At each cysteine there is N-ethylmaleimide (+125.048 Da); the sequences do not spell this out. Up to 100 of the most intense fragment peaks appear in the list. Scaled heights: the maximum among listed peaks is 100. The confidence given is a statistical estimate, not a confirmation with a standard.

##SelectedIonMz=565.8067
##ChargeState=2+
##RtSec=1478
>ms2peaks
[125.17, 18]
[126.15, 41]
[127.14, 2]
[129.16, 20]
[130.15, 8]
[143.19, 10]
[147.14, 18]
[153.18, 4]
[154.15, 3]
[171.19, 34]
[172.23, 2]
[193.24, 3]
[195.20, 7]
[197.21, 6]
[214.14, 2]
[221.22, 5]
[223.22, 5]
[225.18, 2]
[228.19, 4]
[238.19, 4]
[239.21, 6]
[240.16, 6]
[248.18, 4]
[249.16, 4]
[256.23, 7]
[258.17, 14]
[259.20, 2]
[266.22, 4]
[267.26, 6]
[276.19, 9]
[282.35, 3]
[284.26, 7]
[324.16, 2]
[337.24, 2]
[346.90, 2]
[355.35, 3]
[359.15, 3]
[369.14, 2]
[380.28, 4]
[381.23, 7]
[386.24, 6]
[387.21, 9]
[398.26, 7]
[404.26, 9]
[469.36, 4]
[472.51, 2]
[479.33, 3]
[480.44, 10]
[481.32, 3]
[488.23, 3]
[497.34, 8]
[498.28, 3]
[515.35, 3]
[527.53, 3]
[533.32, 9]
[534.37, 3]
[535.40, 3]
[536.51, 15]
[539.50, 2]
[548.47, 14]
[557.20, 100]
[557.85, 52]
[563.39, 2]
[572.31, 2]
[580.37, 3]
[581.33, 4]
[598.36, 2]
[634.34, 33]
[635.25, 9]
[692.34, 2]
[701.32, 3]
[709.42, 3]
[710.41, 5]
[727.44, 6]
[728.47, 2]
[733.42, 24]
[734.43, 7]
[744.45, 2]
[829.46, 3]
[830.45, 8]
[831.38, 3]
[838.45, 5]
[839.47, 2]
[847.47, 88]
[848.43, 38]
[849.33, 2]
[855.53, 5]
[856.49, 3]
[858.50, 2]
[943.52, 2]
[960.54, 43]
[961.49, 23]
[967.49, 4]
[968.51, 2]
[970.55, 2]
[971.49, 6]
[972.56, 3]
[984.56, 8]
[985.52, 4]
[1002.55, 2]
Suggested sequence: (ac)-KLNVTEQEK
Confidence: 90%
Mods: acetylation on the N-terminus
Formula: C48H83N13O18
Backbone bonds with an ion: 8 of 8
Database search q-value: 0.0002
Source protein: Alpha-enolase (ENO1, P06733)
Protein positions: 81-89
Organism: Homo sapiens
Measured neutral mass: 1129.599 Da
Residues the ladder does not order: none
Explained peaks: {"y1-H2O": 129.16, "a1": 143.19, "y1": 147.14, "b1": 171.19, "a2": 256.23, "y2-H2O or y4-H2O 2+": 258.17, "b2-H2O": 266.22, "y2": 276.19, "b2": 284.26, "b3-H2O": 380.28, "b3-NH3": 381.23, "y3-H2O": 386.24, "y3-NH3": 387.21, "b3": 398.26, "y3": 404.26, "b4-H2O": 479.33, "b4": 497.34, "b4 isotope": 498.28, "y4-H2O": 515.35, "y4": 533.32, "y4 isotope": 534.37, "prec-H2O 2+": 557.20, "b5-H2O": 580.37, "b5-NH3": 581.33, "b5": 598.36, "y5": 634.34, "y5 isotope": 635.25, "b6-H2O": 709.42, "b6-NH3": 710.41, "b6": 727.44, "b6 isotope": 728.47, "y6": 733.42, "y6 isotope": 734.43, "y7-H2O": 829.46, "y7-NH3": 830.45, "y7-NH3 isotope": 831.38, "b7-NH3": 838.45, "b7-NH3 isotope": 839.47, "y7": 847.47, "y7 isotope": 848.43, "b7": 855.53, "b7 isotope": 856.49, "y8-NH3": 943.52, "y8": 960.54, "y8 isotope": 961.49, "b8-NH3": 967.49, "b8-NH3 isotope": 968.51, "b8": 984.56, "b8 isotope": 985.52}

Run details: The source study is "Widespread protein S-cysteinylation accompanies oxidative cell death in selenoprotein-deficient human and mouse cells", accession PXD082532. Species in the dataset: Homo sapiens and Mus musculus. Sample details: extract: in-gel tryptic digest. Digestion enzyme: trypsin. The measurements used Orbitrap Fusion Lumos as the mass spectrometer and HCD for fragmentation. Fragment masses are of low resolution, good to about 0.5 m/z.